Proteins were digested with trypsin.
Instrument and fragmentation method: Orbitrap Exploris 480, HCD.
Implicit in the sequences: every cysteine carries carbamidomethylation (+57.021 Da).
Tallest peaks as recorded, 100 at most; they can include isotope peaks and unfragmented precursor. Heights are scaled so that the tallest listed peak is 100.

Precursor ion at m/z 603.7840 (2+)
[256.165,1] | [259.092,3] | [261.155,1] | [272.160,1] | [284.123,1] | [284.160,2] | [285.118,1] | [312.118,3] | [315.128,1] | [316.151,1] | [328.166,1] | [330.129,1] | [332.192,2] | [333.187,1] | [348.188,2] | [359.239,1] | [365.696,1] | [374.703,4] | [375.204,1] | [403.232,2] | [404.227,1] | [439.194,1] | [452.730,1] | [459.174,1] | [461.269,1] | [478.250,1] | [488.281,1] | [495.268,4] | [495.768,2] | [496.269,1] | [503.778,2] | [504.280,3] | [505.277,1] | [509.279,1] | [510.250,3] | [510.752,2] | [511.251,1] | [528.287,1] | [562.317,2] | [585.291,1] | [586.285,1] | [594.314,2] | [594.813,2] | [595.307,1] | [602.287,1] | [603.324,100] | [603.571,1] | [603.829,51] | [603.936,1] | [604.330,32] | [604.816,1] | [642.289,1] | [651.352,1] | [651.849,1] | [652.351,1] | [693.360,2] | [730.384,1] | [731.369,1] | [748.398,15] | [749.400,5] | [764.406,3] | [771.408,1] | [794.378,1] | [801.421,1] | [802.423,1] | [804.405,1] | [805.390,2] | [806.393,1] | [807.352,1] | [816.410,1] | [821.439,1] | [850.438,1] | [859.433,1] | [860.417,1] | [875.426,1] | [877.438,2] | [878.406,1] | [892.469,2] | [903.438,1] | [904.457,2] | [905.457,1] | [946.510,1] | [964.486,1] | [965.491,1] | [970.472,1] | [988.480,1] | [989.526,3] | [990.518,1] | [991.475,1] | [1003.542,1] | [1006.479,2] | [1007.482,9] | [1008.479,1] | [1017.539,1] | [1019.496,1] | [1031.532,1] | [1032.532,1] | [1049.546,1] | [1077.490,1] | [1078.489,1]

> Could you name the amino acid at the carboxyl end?
Lysine (K)

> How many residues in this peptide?
The peptide has 11 residues.

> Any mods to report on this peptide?
No reportable modification.

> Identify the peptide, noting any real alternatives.
EAEEPFTAGQK [confident]

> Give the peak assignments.
y3 at 332.192, y4 at 403.232, y5 at 504.280, y6 at 651.352, y7 at 748.398, y7++ at 374.703, y8 at 877.438, y9 at 1006.479, b3 at 330.129, b4 at 459.174, y7-H2O at 730.384, y7-NH3 at 731.369, y7-H2O++ at 365.696, y8-H2O at 859.433, y8-NH3 at 860.417, y9-H2O at 988.480, b3-H2O at 312.118, y7++ isotope at 375.204, y6 isotope at 652.351, y7 isotope at 749.400
Probably co-isolated: TVDQAMTISNK [z=2] - y2 at 261.155, b3 at 316.151, y3 at 348.188, y4 at 461.269, y5 at 562.317, y6 at 693.360, y9 at 1007.482